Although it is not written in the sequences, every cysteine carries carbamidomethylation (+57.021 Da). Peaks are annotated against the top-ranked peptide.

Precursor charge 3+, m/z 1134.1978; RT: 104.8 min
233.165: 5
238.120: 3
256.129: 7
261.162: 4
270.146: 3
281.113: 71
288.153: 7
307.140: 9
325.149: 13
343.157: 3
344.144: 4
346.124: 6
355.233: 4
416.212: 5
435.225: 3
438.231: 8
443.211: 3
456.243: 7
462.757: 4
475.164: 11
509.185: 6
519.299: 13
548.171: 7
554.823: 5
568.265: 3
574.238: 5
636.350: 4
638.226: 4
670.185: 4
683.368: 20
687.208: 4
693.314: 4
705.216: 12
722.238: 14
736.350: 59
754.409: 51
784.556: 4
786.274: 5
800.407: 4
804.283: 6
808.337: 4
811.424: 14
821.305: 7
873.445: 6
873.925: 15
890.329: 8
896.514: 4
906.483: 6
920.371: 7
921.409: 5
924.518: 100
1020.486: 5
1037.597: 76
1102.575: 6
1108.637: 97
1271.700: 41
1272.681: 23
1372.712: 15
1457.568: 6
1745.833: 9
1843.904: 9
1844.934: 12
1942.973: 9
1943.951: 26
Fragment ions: 281.11 (y2 +FD); 568.27 (y5 +SSI); 736.35 (y7 +PA); 1457.57 (y14); 416.21 (b4); 683.37 (b7 +GPL); 754.41 (b8 +A); 811.42 (b9 +G); 924.52 (b10 +I); 462.76 (b10^2); 1037.60 (b11 +L); 519.30 (b11^2); 1108.64 (b12 +A); 554.82 (b12^2); 1271.70 (b13 +Y); 636.35 (b13^2); 1745.83 (b17); 873.45 (b17^2); 1844.93 (b18 +V); 270.15 (b3-NH3); 800.41 (b16-NH3^2); 896.51 (a10); 233.17 (int IF-CO); 238.12 (int PAS-H2O); 256.13 (int PAS); 261.16 (int IF); 288.15 (int SSI); 344.14 (int DEV); 346.12 (int TED); 355.23 (int LAGI); 435.23 (int SSIF); 443.21 (int DEVV); 456.24 (int PASSI); 475.16 (int TEDE); 509.19 (int YTED)
Match: KASEGPLAGILAYTEDEVVSSDM[Oxidation]NGNPASSIFD 0.90
PTMs: oxidation on M23
Intensity explained: 73%
Bonds covered: 14 of 32
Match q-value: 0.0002
Source protein: Glyceraldehyde-3-phosphate dehydrogenase (GPD, Q8WZN0)
Specificity: one end was not made by the enzyme
Order not fixed by the main ion series: K1-E4, G5-L7, T14-E17, S20-N26, P27-A28, S29-I31, F32-D33

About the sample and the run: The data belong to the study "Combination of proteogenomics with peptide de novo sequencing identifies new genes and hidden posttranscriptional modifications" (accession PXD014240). Source species: Sordaria macrospora. Sample conditions: strain: R19027 (wild type); genotype: wild type; genome: PRJNA391581; material: mycelium; time: 7 days; medium: BMM liquid medium; method: trypsin digestion, pH 8. Protease for the digest: trypsin.